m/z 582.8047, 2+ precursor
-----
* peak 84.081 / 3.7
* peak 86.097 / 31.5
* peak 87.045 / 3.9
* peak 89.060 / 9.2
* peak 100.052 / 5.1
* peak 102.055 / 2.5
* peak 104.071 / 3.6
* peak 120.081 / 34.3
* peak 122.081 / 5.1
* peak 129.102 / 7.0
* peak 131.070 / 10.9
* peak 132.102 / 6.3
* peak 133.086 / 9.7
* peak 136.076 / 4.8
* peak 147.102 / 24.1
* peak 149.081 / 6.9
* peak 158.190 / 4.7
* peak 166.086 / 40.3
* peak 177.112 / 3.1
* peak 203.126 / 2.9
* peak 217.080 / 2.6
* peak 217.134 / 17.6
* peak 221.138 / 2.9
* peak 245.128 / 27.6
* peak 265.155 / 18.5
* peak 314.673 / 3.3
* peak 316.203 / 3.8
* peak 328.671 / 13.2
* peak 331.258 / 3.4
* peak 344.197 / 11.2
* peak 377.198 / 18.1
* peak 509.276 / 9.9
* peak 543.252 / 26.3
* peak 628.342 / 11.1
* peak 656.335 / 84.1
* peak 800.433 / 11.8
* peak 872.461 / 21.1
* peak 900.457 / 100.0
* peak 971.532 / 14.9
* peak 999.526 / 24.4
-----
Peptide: REQEIPFVF
Confidence: almost certain
Modifications: none
Molecular formula: C55H81N13O15
Monoisotopic mass: 1163.5975 Da
Precursor mass error: -2.3 ppm
Intensity explained: 78%
Bonds covered: 5 of 8
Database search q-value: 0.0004
Protein: Selenocysteine insertion sequence-binding protein 2-like (SECISBP2L, Q93073)
Residues: 764-772
Order not fixed by the main ion series: R1-E4
Interpreted peaks:
immonium L/I: 86.097
immonium E: 102.055
immonium F: 120.081
y1: 166.086
internal PF-28: 217.134
internal PF: 245.128
y2: 265.155
b5^2: 328.671
internal PFV: 344.197
b6^2: 377.198
y4: 509.276
b4: 543.252
a5: 628.342
b5: 656.335
a7: 872.461
b7: 900.457
a8: 971.532
b8: 999.526

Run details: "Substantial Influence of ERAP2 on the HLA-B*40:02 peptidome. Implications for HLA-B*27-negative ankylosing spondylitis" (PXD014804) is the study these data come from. The sample was taken from Homo sapiens. Experimental condition: strain: HMy2.C1R transfected with HLA-B*40:02; material: B lymphoblastoid cells; extract: HLA class I-bound peptides (W6/32 immunoaffinity, acid elution). No digest: the peptides were measured without adding a protease. Measured on Q Exactive (HCD).